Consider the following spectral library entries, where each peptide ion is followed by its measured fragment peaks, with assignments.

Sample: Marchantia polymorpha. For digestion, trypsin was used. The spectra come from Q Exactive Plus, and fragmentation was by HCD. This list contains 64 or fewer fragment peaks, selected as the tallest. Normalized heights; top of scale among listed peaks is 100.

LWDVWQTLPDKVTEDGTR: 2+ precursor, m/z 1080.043
{120.005, 11}
{120.052, 5}
{120.061, 11}
{120.081, 12}
{124.173, 6}
{129.102, 7}
{136.076, 10}
{141.102, 6}
{147.112, 5}
{159.091, 11} W immonium
{173.092, 4}
{175.119, 9} y1+
{183.077, 5}
{187.071, 4}
{215.139, 4} internal TL
{234.144, 4}
{244.165, 7}
{272.175, 5} a2+
{300.170, 14} b2+
{302.113, 5} internal WD
{315.145, 11} internal WQ
{333.187, 42} y3+
{401.182, 8} internal WDV
{415.196, 46} b3+
{448.216, 9} y4+
{486.270, 15} a4+
{514.264, 23} b4+
{601.283, 4}
{672.349, 7} a5+
{678.301, 15} y6+
{700.342, 9} b5+
{721.855, 5} y13-NH3++
{730.370, 8} y13++
{743.378, 4}
{777.365, 5} y7+
{793.735, 11}
{794.075, 14}
{794.411, 10}
{823.411, 29} y14++
{828.409, 6} b6+
{872.944, 17} y15++
{873.935, 5}
{905.473, 14} y8+
{911.437, 4} b7-H2O+
{929.457, 9} b7+
{930.456, 18} y16++
{1020.475, 4}
{1023.500, 7} y17++
{1024.528, 6} b8-H2O+
{1058.512, 4}
{1068.532, 5}
{1071.040, 16} parent-H2O++
{1071.525, 18} parent-NH3++
{1086.507, 5}
{1117.544, 100} y10+
{1190.105, 16}
{1206.578, 5}
{1230.632, 27} y11+
{1313.648, 5} y12-H2O+
{1331.675, 33} y12+
{1442.712, 9} y13-NH3+
{1459.722, 19} y13+
{1645.821, 21} y14+
{1826.902, 11} b15+
Reliability: 0.99

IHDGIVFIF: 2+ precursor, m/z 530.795
{104.902, 2}
{110.071, 5} H immonium
{110.225, 2}
{118.740, 2}
{120.072, 4}
{120.081, 100} F immonium
{121.060, 1}
{122.937, 2}
{129.065, 2}
{129.102, 6}
{130.086, 2}
{136.075, 7}
{143.118, 4} internal GI-CO
{147.112, 4}
{149.060, 2}
{159.091, 2}
{161.505, 2}
{166.061, 3}
{166.086, 48} y1+
{171.112, 2} internal GI
{175.118, 4}
{197.128, 3}
{215.138, 6}
{218.149, 2}
{225.121, 2}
{233.129, 3}
{233.164, 10}
{234.123, 5}
{243.134, 2}
{245.291, 2}
{251.150, 12} b2+
{253.093, 3} internal HD
{261.157, 4} y2-H2O+
{279.169, 14} y2+
{286.139, 2} internal DGI
{304.180, 2}
{310.112, 2} internal HDG
{318.178, 2} b6++
{338.109, 2}
{349.631, 2}
{366.176, 5} b3+
{385.206, 3} internal DGIV
{395.200, 4} a4+
{398.213, 2}
{423.196, 14} b4+
{431.233, 3}
{508.287, 10} a5+
{522.265, 8}
{536.282, 21} b5+
{607.353, 6} a6+
{625.822, 9}
{635.350, 46} b6+
{669.334, 13}
{675.355, 5}
{683.344, 6}
{684.361, 2}
{754.424, 11} a7+
{764.415, 2}
{782.416, 47} b7+
{837.607, 2}
{867.511, 2}
{870.417, 2}
{895.492, 6}
Reliability: 0.99

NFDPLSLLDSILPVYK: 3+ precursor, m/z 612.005
{120.080, 15} F immonium
{129.102, 7} y1-H2O+
{130.086, 4} y1-NH3+
{136.075, 6} Y immonium
{147.112, 10} y1+
{169.133, 9} internal PV-CO
{173.128, 14} internal LS-CO
{175.071, 4} internal DS-CO
{175.085, 4}
{183.148, 13} internal PL-CO
{185.091, 4} internal DP-CO
{197.127, 16} internal PV
{199.180, 6} internal LL-CO
{201.122, 15} internal LS
{203.065, 4} internal DS
{211.143, 12} internal PL
{213.086, 5} internal DP
{217.096, 7}
{227.175, 3} internal LL
{229.117, 12} internal LD
{234.123, 33} a2+
{239.094, 6}
{241.091, 4}
{245.091, 7} b2-NH3+
{262.117, 25} b2+
{280.164, 16} internal PLS-H2O
{292.164, 4} y2-H2O+
{296.196, 3}
{298.137, 12} internal LDS-H2O
{298.174, 16} internal PLS
{299.062, 5}
{310.175, 40} y2+
{310.209, 4} internal LPV
{316.148, 10} internal LDS
{326.169, 5} internal DPL
{355.067, 17}
{357.066, 24}
{360.191, 12} internal PVY
{377.143, 11} b3+
{393.250, 6}
{395.190, 9}
{411.260, 4} internal PLSL
{429.233, 6} internal SLLD
{474.191, 7} b4+
{488.284, 6} y4-H2O+
{506.295, 100} y4+
{508.276, 7}
{526.285, 4}
{559.250, 4}
{587.277, 5} b5+
{601.368, 5}
{619.377, 54} y5+
{639.273, 4}
{639.370, 7} internal PLSLLD
{656.300, 15} b6-H2O+
{674.310, 15} b6+
{732.457, 11} y6+
{769.383, 15} b7-H2O+
{787.395, 29} b7+
{819.494, 32} y7+
{900.478, 3} b8+
{916.505, 6} y8-H2O+
{934.518, 46} y8+
{1047.585, 7}
Reliability: 0.99

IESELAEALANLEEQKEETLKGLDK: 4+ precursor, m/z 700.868
{102.055, 25} E immonium
{120.080, 13}
{129.101, 16} y1-H2O+
{136.075, 9}
{147.112, 10} y1+
{157.132, 17} internal LA-CO
{171.075, 7}
{173.091, 12} internal AE-CO
{185.127, 19} internal LA
{189.086, 17} internal ES-CO
{199.071, 10} internal ES-H2O
{201.086, 24} internal AE
{215.138, 100} a2+
{217.081, 59} internal ES
{243.133, 83} b2+
{262.139, 8} y2+
{272.122, 18} internal AEA
{312.154, 10} b3-H2O+
{314.169, 16} internal ELA
{328.111, 10} internal ESE-H2O
{330.164, 41} b3+
{346.122, 11} internal ESE
{383.190, 8}
{385.205, 12} internal LAEA
{401.202, 12} internal SELA
{422.203, 8}
{432.244, 21} y4+
{441.196, 15} b4-H2O+
{459.206, 13} b4+
{512.232, 14}
{530.241, 12}
{551.309, 8}
{560.336, 10} y5+
{572.288, 7} b5+
{583.266, 7}
{601.281, 10}
{677.023, 7} y18+++
{709.377, 9} y12++
{714.363, 9}
{764.890, 9} y13-H2O++
{765.392, 10} y13-H2O++ M+1
{773.897, 30} y13++
{774.380, 17}
{825.404, 10}
{830.439, 17} y14++
{843.404, 13} b8+
{878.955, 9}
{887.461, 53} y15++
{914.462, 16} y16-NH3++
{922.977, 98} y16++
{942.471, 8}
{942.940, 8}
{956.518, 7}
{971.000, 9} y17-NH3++
{979.519, 49} y17++
{1006.519, 9} y18-NH3++
{1015.039, 62} y18++
{1016.027, 18}
{1032.550, 11} y9+
{1070.546, 8} y19-H2O++
{1079.559, 48} y19++
{1115.077, 51} y20++
{1160.636, 7} y10+
{1171.626, 16} y21++
Reliability: 0.99

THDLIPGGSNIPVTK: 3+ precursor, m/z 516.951
{101.071, 26}
{110.072, 13} H immonium
{116.071, 15} y2-NH3++
{120.081, 39}
{127.086, 22}
{129.102, 47} y1-H2O+
{130.065, 14}
{130.086, 21} y1-NH3+
{136.075, 34}
{145.097, 77}
{147.112, 38} y1+
{155.081, 21}
{159.091, 100}
{161.091, 13}
{170.059, 13}
{173.092, 44}
{173.128, 14}
{175.119, 35}
{187.087, 11}
{189.086, 14}
{195.148, 11}
{197.092, 14}
{212.102, 12} internal PGG
{221.128, 33}
{225.087, 15}
{226.117, 11}
{228.133, 11}
{239.114, 23} b2+
{242.149, 74}
{248.160, 23} y2+
{258.124, 12}
{261.156, 20}
{262.138, 13}
{269.652, 22}
{354.139, 37} b3+
{359.170, 11}
{374.240, 15}
{421.723, 30}
{422.225, 33}
{430.739, 12}
{439.228, 12} a4+
{444.281, 78} y4+
{467.224, 76} b4+
{476.266, 11} y10-H2O++
{483.294, 15}
{485.271, 53} y10++
{523.788, 14}
{526.259, 13} internal PGGSNI
{545.288, 22}
{552.315, 13} a5+
{580.307, 51} b5+
{588.310, 15}
{598.318, 21}
{600.315, 19}
{600.810, 43}
{602.350, 40}
{631.826, 66}
{673.387, 48}
{681.360, 47}
{701.391, 24}
{859.464, 29}
{860.467, 45}
{872.479, 30} y9+
{935.503, 25}
Reliability: 0.99